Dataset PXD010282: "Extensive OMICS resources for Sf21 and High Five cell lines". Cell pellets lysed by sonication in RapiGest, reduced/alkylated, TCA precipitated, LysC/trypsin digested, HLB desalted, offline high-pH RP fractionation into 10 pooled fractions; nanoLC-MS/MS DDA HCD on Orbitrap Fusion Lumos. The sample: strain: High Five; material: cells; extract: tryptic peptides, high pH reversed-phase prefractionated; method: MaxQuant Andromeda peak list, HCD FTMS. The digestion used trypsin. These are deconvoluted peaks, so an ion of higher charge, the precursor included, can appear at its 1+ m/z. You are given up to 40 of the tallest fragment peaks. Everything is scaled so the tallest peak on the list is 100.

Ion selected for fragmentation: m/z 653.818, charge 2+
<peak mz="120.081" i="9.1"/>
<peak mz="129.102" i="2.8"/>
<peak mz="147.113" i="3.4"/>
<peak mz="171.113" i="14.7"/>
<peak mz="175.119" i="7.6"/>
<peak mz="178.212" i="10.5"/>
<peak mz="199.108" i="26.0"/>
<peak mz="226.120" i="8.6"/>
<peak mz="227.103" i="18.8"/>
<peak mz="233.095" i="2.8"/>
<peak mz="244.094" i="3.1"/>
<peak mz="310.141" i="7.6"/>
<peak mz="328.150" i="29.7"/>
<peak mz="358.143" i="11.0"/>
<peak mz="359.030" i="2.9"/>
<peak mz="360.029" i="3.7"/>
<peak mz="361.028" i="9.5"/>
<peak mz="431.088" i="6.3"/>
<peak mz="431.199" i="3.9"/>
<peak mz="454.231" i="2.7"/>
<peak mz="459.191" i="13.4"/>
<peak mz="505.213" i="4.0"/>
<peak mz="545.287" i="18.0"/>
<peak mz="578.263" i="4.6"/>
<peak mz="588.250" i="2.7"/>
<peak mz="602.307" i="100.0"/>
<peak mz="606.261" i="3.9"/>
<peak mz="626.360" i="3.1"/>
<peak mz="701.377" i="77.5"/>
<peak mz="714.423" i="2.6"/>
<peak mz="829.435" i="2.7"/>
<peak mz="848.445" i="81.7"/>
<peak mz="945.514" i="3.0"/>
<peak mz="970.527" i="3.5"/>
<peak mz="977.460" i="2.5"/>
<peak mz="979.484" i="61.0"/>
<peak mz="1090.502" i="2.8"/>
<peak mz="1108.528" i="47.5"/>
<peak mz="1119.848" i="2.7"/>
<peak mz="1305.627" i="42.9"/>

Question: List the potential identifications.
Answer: TPEMFVGPAAMR (prob. 99%)

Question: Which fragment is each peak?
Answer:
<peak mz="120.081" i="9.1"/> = F immonium
<peak mz="129.102" i="2.8"/> = unknown
<peak mz="147.113" i="3.4"/> = unknown
<peak mz="171.113" i="14.7"/> = a2
<peak mz="175.119" i="7.6"/> = y1
<peak mz="178.212" i="10.5"/> = unknown
<peak mz="199.108" i="26.0"/> = b2
<peak mz="226.120" i="8.6"/> = int GPA
<peak mz="227.103" i="18.8"/> = int PE
<peak mz="233.095" i="2.8"/> = unknown
<peak mz="244.094" i="3.1"/> = unknown
<peak mz="310.141" i="7.6"/> = b3-18
<peak mz="328.150" i="29.7"/> = b3
<peak mz="358.143" i="11.0"/> = int PEM
<peak mz="359.030" i="2.9"/> = unknown
<peak mz="360.029" i="3.7"/> = unknown
<peak mz="361.028" i="9.5"/> = unknown
<peak mz="431.088" i="6.3"/> = unknown
<peak mz="431.199" i="3.9"/> = a4
<peak mz="454.231" i="2.7"/> = unknown
<peak mz="459.191" i="13.4"/> = b4
<peak mz="505.213" i="4.0"/> = int PEMF
<peak mz="545.287" i="18.0"/> = y5
<peak mz="578.263" i="4.6"/> = a5
<peak mz="588.250" i="2.7"/> = b5-18
<peak mz="602.307" i="100.0"/> = y6
<peak mz="606.261" i="3.9"/> = b5
<peak mz="626.360" i="3.1"/> = unknown
<peak mz="701.377" i="77.5"/> = y7
<peak mz="714.423" i="2.6"/> = unknown
<peak mz="829.435" i="2.7"/> = unknown
<peak mz="848.445" i="81.7"/> = y8
<peak mz="945.514" i="3.0"/> = unknown
<peak mz="970.527" i="3.5"/> = unknown
<peak mz="977.460" i="2.5"/> = unknown
<peak mz="979.484" i="61.0"/> = y9
<peak mz="1090.502" i="2.8"/> = unknown
<peak mz="1108.528" i="47.5"/> = y10
<peak mz="1119.848" i="2.7"/> = unknown
<peak mz="1305.627" i="42.9"/> = unknown

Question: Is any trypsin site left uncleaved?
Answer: No, none.